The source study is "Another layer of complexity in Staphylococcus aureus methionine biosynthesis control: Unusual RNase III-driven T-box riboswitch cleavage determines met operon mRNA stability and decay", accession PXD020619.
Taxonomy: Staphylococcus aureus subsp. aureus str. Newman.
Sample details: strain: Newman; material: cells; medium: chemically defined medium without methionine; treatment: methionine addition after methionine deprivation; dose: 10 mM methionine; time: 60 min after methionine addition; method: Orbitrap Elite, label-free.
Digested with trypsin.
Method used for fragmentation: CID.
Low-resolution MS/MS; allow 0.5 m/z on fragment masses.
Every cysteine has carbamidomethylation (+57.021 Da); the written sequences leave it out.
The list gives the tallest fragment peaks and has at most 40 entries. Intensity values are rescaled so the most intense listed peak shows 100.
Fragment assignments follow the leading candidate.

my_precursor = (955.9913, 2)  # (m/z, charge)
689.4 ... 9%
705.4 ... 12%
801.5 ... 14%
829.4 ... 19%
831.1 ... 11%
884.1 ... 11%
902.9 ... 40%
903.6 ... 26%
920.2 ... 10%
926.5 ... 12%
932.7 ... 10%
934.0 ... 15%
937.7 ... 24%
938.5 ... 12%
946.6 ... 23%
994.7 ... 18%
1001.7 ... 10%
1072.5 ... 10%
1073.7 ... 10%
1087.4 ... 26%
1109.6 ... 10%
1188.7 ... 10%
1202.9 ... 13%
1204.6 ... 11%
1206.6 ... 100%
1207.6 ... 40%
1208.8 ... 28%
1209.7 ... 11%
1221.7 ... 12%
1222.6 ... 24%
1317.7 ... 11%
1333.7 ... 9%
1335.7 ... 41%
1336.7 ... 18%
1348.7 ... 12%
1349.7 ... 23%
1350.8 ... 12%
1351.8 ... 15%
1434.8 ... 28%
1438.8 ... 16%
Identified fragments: none made
Potential peptides: unidentified
Measured neutral mass: 1909.968 Da